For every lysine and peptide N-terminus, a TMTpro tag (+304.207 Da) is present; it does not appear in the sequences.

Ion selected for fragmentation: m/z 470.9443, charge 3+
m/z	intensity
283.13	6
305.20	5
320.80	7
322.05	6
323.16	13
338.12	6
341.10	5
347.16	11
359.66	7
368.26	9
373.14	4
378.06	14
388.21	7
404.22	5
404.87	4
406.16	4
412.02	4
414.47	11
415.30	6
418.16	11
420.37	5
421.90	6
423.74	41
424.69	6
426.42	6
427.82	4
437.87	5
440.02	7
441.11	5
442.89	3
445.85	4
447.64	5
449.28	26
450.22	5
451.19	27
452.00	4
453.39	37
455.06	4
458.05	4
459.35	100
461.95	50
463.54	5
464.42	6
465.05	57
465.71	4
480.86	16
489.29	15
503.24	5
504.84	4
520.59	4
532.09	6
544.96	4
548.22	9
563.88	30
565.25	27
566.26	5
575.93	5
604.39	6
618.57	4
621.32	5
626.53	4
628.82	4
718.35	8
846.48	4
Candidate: LADNQNK
Estimated probability: 0.99
Also possible: -
Monoisotopic mass: 1409.8124 Da
Matched intensity: 38%
Bonds covered: 5 of 6
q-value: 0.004
From protein: Cadherin-1 (Cdh1, P09803)
Order not fixed by the main ion series: D3-N4
Fragment ions:
283.13	6	none
305.20	5	none
320.80	7	none
322.05	6	none
323.16	13	none
338.12	6	none
341.10	5	none
347.16	11	y3(2+)
359.66	7	none
368.26	9	none
373.14	4	none
378.06	14	none
388.21	7	none
404.22	5	none
404.87	4	none
406.16	4	none
412.02	4	none
414.47	11	none
415.30	6	none
418.16	11	b1
420.37	5	none
421.90	6	none
423.74	41	b5(2+)
424.69	6	none
426.42	6	none
427.82	4	none
437.87	5	none
440.02	7	none
441.11	5	none
442.89	3	none
445.85	4	none
447.64	5	none
449.28	26	none
450.22	5	none
451.19	27	y1
452.00	4	y1 13C
453.39	37	none
455.06	4	none
458.05	4	none
459.35	100	none
461.95	50	y5(2+)
463.54	5	none
464.42	6	none
465.05	57	precursor-18(3+)
465.71	4	none
480.86	16	b6(2+)
489.29	15	b2
503.24	5	none
504.84	4	none
520.59	4	none
532.09	6	none
544.96	4	none
548.22	9	y2-17
563.88	30	none
565.25	27	y2
566.26	5	y2 13C
575.93	5	none
604.39	6	none
618.57	4	none
621.32	5	none
626.53	4	none
628.82	4	none
718.35	8	b4
846.48	4	none

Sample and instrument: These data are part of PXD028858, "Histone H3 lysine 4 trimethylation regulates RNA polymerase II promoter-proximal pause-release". organism=Mus musculus. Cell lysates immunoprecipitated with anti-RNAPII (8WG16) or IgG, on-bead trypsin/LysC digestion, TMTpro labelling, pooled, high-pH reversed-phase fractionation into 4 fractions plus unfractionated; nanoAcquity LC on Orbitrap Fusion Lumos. Sample conditions: strain: E14 embryonic stem cells, DPY30-mAID; material: cells; extract: immunoprecipitate; mixed conditions: vehicle (DMSO) 0 h and auxin 8 h; anti-RNA polymerase II and IgG control pull-downs. Digestion protease: trypsin. Fragmentation by CID; spectra measured on Orbitrap Fusion Lumos. Fragments were measured at unit resolution, so match them within 0.5 m/z.